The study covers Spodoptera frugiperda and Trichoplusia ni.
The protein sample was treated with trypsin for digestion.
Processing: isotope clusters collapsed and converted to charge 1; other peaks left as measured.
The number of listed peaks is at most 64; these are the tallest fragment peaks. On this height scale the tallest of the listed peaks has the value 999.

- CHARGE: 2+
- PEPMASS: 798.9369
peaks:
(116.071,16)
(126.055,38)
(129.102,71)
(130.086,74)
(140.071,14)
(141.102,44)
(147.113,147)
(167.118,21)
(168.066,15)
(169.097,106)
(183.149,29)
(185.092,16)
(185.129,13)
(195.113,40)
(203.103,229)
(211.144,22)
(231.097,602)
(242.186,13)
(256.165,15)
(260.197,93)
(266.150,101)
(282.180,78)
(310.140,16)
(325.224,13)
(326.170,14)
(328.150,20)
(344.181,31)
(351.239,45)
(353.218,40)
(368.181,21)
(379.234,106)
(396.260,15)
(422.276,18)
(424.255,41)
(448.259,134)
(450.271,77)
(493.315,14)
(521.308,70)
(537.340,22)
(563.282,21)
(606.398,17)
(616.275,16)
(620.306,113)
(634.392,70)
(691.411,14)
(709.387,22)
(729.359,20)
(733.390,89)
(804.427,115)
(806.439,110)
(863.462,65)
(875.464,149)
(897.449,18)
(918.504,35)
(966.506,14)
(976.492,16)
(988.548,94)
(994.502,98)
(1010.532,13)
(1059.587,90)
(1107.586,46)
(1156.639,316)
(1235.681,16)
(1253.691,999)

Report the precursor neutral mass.
Using (m/z − 1.00728) × 2, the mass is 1595.859 Da.

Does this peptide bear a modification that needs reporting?
Negative.

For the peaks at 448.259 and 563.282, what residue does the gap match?
With a residue mass of 115.027, aspartate (D) matches the gap of 115.023.

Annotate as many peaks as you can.
- 147.113: y1
- 260.197: y2
- 448.259: y4
- 563.282: y5
- 620.306: y6
- 733.390: y7
- 804.427: y8
- 875.464: y9
- 988.548: y10
- 1059.587: y11
- 1156.639: y12
- 1253.691: y13
- 231.097: b2
- 344.181: b3
- 129.102: y1-H2O
- 130.086: y1-NH3
- 242.186: y2-H2O
- 1235.681: y13-H2O
- 326.170: b3-H2O
- 203.103: a2
- 141.102: internal-PA-CO
- 167.118: internal-PP-CO
- 169.097: internal-PA
- 183.149: internal-IP-CO
- 185.129: internal-AL
- 195.113: internal-PP
- 211.144: internal-IP
- 256.165: internal-ALA
- 266.150: internal-PPA
- 282.180: internal-PAL
- 353.218: internal-PALA
- 379.234: internal-IPPA
- 424.255: internal-PALAA
- 450.271: internal-PPALA
- 521.308: internal-PPALAA
- 537.340: internal-PALAAL

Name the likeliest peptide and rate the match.
TEIPPALAALGDGMIK (99%)

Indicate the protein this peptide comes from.
SFRICE_017331 (SFRICE_017331, A0A2H1VYE5, Spodoptera frugiperda), residues 273 to 288; the same sequence is also encoded elsewhere (other genes: 2).

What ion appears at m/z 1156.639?
Ion y12 is the peak at m/z 1156.639: the last 12 residues (PALAALGDGMIK), charge 1+.